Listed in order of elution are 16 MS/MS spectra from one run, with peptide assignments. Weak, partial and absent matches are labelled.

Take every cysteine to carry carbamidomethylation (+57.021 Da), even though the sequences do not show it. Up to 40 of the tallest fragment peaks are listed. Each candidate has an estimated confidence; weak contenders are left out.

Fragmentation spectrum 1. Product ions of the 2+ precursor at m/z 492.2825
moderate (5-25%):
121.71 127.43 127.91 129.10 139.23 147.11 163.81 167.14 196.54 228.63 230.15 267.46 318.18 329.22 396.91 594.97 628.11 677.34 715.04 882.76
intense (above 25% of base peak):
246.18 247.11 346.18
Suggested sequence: unknown

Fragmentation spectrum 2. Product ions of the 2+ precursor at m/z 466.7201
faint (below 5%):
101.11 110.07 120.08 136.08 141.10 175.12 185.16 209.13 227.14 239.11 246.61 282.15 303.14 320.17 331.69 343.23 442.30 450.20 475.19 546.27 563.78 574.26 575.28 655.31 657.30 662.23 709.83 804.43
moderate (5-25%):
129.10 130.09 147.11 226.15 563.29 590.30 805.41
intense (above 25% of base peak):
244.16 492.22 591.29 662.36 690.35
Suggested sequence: no peptide assigned

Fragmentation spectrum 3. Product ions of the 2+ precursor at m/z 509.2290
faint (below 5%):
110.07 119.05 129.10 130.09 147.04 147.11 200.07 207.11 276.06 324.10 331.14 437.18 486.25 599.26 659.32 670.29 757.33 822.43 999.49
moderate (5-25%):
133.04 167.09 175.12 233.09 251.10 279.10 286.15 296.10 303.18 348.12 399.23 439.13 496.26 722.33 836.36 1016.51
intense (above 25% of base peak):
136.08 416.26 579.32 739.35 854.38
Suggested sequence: YDCYLQR - secure
Fragment assignments: 136.08 (imm. Y), 739.35 (y5), 854.38 (y6), 579.32 (y4), 416.26 (y3), 251.10 (a2), 175.12 (y1), 303.18 (y2), 133.04 (imm. C(cam)), 279.10 (b2), 439.13 (b3), 286.15 (y2-17), 296.10 (int(CY-28)), 399.23 (y3-17), 722.33 (y5-17), 324.10 (int(CY)), 276.06 (int(DC)), 437.18 (int(CYL))

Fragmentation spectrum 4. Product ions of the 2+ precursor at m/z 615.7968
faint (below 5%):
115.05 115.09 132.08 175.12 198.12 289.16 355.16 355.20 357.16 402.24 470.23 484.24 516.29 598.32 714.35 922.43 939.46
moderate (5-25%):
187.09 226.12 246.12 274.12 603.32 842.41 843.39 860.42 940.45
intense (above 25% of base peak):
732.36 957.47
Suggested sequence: SWPQESNLNR - secure
Fragment assignments: 957.47 (y8), 732.36 (y6), 860.42 (y7), 246.12 (a2), 940.45 (y8-17), 603.32 (y5), 226.12 (int(PQ)), 274.12 (b2), 843.39 (y7-17), 842.41 (y7-18), 175.12 (y1), 198.12 (int(PQ-28)), 516.29 (y4), 714.35 (y6-18), 289.16 (y2), 402.24 (y3), 470.23 (y8-18(2+)), 939.46 (y8-18)

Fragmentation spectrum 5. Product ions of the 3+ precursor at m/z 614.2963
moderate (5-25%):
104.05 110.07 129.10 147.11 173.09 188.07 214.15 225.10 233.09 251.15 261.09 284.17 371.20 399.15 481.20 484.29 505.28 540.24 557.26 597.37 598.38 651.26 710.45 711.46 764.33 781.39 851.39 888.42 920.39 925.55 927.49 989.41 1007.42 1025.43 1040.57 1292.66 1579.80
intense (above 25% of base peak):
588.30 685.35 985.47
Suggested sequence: EPSSMHISSSLPPDTQK - uncertain
Fragment assignments: 685.35 (y6), 588.30 (y5), 651.26 (b6-18), 110.07 (imm. H), 764.33 (b7-18), 104.05 (imm. M), 129.10 (y1-18), 1292.66 (y12-17), 851.39 (b8-18), 1025.43 (b10-18), 147.11 (y1)

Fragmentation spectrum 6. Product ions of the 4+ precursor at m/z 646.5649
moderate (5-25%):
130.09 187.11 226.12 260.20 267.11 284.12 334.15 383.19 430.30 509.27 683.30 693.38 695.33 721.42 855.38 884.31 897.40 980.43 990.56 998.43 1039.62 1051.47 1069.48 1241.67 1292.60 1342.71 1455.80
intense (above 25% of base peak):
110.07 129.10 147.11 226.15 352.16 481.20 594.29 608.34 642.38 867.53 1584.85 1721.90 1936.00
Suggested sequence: (pyro)-QKPQEVPQENGMEDPSISFSKPK - uncertain
Fragment assignments: 129.10 (y1-18), 226.15 (y2-18), 594.29 (b5), 147.11 (y1), 693.38 (y6), 130.09 (y1-17), 990.56 (y9), 980.43 (b18-18(2+))

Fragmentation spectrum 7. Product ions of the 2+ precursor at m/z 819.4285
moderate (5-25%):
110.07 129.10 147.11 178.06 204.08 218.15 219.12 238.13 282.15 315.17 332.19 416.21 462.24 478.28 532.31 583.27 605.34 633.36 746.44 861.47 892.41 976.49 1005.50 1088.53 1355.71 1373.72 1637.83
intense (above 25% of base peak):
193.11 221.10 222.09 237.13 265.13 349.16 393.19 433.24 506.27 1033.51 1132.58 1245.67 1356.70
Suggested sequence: no peptide assigned

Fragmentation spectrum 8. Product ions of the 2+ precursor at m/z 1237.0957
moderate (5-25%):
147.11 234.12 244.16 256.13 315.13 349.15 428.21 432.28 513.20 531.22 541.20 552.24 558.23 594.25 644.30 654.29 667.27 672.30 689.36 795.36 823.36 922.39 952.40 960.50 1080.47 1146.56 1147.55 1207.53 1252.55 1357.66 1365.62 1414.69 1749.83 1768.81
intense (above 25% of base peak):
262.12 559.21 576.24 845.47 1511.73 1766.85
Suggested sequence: NFSSGTIPGTPGPNGEDGVEQTAIK - secure
Fragment assignments: 1511.73 (y15), 1766.85 (y18), 845.47 (y8), 576.24 (b6-18), 262.12 (b2), 1357.66 (y13), 234.12 (a2), 960.50 (y9), 594.25 (b6), 1414.69 (y14), 513.20 (int(PNGED)), 349.15 (b3), 1146.56 (y11), 552.24 (int(PGPNGE)), 1749.83 (y18-17), 432.28 (y4), 256.13 (int(PGT)), 147.11 (y1)

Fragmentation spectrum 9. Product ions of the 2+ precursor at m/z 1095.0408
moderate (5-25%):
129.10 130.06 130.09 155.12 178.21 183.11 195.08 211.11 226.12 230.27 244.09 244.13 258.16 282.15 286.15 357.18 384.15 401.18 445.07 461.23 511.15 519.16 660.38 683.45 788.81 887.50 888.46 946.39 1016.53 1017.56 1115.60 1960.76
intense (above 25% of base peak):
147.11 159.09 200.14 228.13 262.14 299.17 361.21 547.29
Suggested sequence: NLADDSSENKVENLLWVDK - secure
Fragment assignments: 262.14 (y2), 200.14 (a2), 547.29 (y4), 228.13 (b2), 159.09 (imm. W), 361.21 (y3), 299.17 (b3), 147.11 (y1), 129.10 (y1-18), 660.38 (y5), 130.09 (y1-17), 244.13 (y2-18), 401.18 (int(WVD)), 258.16 (int(WV-28)), 887.50 (y7), 282.15 (b3-17), 1115.60 (y9), 211.11 (b2-17), 1016.53 (y8), 244.09 (int(EN)), 357.18 (int(ENL)), 286.15 (int(WV))

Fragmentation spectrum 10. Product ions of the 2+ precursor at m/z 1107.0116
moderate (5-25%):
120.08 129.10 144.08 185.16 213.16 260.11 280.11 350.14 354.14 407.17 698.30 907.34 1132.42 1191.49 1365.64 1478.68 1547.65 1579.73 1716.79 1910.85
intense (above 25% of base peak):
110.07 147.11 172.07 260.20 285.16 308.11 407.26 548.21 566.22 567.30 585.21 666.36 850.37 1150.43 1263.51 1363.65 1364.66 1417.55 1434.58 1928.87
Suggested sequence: NGLPDHTDPEDNEIVCFLK - secure
Fragment assignments: 1434.58 (b13), 567.30 (y4), 566.22 (int(PDHTD)), 285.16 (b3), 172.07 (b2), 850.37 (b8), 666.36 (y5), 1364.66 (y11 isotope), 1363.65 (y11), 110.07 (imm. H), 1417.55 (b13-17), 308.11 (int(CF)), 147.11 (y1), 1928.87 (y16), 260.20 (y2), 407.26 (y3), 350.14 (int(PDH)), 280.11 (int(CF-28)), 213.16 (int(IV)), 120.08 (imm. F), 185.16 (int(IV-28)), 129.10 (y1-18), 354.14 (int(DHT)), 698.30 (int(PEDNEI)), 1910.85 (y16-18), 1716.79 (y14), 1478.68 (y12), 260.11 (int(VC)), 1547.65 (b14), 1191.49 (b11), 407.17 (int(VCF)), 144.08 (a2), 1579.73 (y13)

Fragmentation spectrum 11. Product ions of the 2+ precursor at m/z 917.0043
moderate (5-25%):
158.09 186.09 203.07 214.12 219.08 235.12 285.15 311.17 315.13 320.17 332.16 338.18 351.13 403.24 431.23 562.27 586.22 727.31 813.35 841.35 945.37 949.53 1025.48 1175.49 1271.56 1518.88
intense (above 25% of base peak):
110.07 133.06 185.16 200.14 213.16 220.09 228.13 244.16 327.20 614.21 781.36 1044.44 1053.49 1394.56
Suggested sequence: NAEPVNLFQHLVLNPK - uncertain
Fragment assignments: 110.07 (imm. H), 244.16 (y2), 186.09 (b2), 315.13 (b3), 1518.88 (y13), 158.09 (a2)

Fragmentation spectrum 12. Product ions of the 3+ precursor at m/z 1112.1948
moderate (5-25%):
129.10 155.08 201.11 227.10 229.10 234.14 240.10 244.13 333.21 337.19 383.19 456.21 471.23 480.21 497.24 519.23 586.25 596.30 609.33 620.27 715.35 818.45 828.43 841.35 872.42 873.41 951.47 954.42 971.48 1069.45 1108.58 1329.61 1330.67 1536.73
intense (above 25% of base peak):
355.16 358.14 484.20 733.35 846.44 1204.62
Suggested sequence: KSGDMTLIPEQEPMEIDSEPGVENVFEVSK - probable
Fragment assignments: 1204.62 (y11), 846.44 (b8), 484.20 (int(PEQE)), 358.14 (int(EPM)), 355.16 (int(PEQ)), 733.35 (b7), 586.25 (int(PMEID)), 596.30 (int(PGVENV)), 818.45 (a8), 609.33 (y5), 828.43 (b8-18), 234.14 (y2), 383.19 (int(EPGV)), 227.10 (int(PE)), 229.10 (int(PM)), 471.23 (int(PMEI)), 129.10 (y1-18), 715.35 (b7-18), 201.11 (int(PM-28)), 951.47 (y8), 333.21 (y3), 519.23 (b5), 620.27 (b6), 497.24 (int(PGVEN)), 1329.61 (b12), 155.08 (int(PG))

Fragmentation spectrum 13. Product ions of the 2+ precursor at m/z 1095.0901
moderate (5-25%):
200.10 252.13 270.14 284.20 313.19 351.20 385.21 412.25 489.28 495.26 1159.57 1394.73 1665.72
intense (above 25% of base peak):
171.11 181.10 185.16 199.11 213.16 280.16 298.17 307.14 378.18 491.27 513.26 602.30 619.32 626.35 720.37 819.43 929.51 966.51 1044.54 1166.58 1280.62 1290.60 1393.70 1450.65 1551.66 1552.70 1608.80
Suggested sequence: IVAPTVSQINAEFVTQLACK - secure
Fragment assignments: 720.37 (y6), 1280.62 (y11), 213.16 (b2), 185.16 (a2), 966.51 (y8), 307.14 (y2), 298.17 (int(PTV)), 280.16 (int(PTV-18)), 513.26 (int(PTVSQ)), 378.18 (y3), 181.10 (int(PT-18)), 1166.58 (y10), 199.11 (int(PT)), 491.27 (y4), 819.43 (y7), 1393.70 (y12), 171.11 (int(VA)), 619.32 (y5), 1608.80 (y14), 252.13 (int(APT-18)), 270.14 (int(APT)), 284.20 (b3), 385.21 (int(PTVS)), 313.19 (int(QLA))

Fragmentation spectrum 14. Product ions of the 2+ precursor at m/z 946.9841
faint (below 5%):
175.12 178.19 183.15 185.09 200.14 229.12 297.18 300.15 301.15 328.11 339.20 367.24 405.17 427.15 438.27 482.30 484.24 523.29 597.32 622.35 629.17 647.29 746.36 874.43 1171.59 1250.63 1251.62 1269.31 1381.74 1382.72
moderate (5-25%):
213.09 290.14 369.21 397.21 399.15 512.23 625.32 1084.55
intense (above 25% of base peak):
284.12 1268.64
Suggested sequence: LDPDAIPSPIQVIEDDR - uncertain; alternatively IDPDAIPSPIQVIEDDR - uncertain
The sequence fits with Ile and with Leu.
Fragment assignments for the leading candidate: 1268.64 (y11), 284.12 (int(PDA)), 512.23 (b5), 213.09 (int(DP)), 369.21 (int(AIPS)), 290.14 (y2), 625.32 (b6), 399.15 (int(DPDA)), 1084.55 (y9), 397.21 (int(PDAI)), 175.12 (y1), 328.11 (int(DPD)), 1251.62 (y11-17), 1171.59 (y10), 185.09 (int(PS)), 339.20 (int(PIQ)), 484.24 (a5), 405.17 (y3), 622.35 (int(PSPIQV)), 1381.74 (y12), 647.29 (y5), 1250.63 (y11-18), 874.43 (y7), 300.15 (int(DAI)), 229.12 (b2), 438.27 (int(PIQV)), 523.29 (int(PSPIQ)), 746.36 (y6)

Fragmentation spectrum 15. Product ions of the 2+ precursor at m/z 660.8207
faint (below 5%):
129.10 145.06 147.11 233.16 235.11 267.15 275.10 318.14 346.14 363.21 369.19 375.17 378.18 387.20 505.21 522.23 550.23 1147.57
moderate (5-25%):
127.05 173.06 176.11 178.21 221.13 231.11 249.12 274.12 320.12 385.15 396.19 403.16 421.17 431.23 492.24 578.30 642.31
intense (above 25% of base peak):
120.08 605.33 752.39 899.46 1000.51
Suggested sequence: no reliable match

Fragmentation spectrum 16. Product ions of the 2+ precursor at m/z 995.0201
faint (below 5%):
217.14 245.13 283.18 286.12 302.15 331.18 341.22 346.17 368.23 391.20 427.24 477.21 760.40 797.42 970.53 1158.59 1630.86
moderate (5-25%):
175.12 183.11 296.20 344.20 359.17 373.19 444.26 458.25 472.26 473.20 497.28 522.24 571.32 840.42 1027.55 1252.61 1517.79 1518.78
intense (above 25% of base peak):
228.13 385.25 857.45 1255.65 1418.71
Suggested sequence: GAVMIVYPMGLPPYDPIR - secure
Fragment assignments: 385.25 (y3), 1255.65 (y11), 857.45 (y7), 1418.71 (y12), 228.13 (b3), 359.17 (b4), 472.26 (b5), 473.20 (int(PPYD)), 840.42 (y7-17), 1027.55 (y9), 1517.79 (y13), 175.12 (y1), 444.26 (a5), 344.20 (int(VMI)), 571.32 (b6), 1158.59 (y10), 245.13 (int(MI)), 217.14 (int(MI-28)), 331.18 (a4), 302.15 (int(AVM)), 368.23 (y3-17), 1630.86 (y14), 970.53 (y8), 286.12 (int(PMG)), 760.40 (y6)

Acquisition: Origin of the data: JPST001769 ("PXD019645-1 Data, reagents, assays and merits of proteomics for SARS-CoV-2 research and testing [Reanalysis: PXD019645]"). Proteins were digested with trypsin. The data come from Orbitrap Fusion Lumos.